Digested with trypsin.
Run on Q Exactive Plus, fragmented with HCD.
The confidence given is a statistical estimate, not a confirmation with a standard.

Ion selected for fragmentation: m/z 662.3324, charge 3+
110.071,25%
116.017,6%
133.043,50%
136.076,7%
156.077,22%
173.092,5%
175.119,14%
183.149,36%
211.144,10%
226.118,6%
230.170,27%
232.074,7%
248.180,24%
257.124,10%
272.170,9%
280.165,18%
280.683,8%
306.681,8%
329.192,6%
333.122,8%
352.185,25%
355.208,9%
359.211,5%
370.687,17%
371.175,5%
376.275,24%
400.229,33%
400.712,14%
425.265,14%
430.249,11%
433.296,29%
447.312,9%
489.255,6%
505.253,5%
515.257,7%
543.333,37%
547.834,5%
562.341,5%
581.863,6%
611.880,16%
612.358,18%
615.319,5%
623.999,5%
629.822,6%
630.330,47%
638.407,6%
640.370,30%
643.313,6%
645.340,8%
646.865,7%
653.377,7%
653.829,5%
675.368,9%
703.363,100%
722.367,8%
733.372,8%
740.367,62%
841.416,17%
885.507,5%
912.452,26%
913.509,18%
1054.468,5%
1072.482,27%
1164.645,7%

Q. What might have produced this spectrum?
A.
1) (+229.16)-EALC(+57.02)PLC(+57.02)ATPQDAGPR, 99%

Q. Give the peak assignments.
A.
* 133.043 = immonium C(cam)
* 175.119 = y1
* 226.118 = internal-AGP
* 230.170 = cleaved tag
* 272.170 = y2
* 329.192 = y3
* 333.122 = internal-C(+57.02)AT
* 359.211 = b1
* 370.687 = y7^2+
* 371.175 = internal-LC(+57.02)P
* 400.229 = y4
* 430.249 = b2
* 515.257 = y5
* 543.333 = b3
* 643.313 = y6
* 675.368 = a4
* 703.363 = b4
* 740.367 = y7
* 841.416 = y8
* 912.452 = y9
* 1054.468 = y10-18
* 1072.482 = y10

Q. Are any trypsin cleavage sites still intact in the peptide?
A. Zero.

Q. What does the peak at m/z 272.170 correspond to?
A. m/z 272.170 corresponds to y2, i.e. the last 2 residues (PR), charge 1+.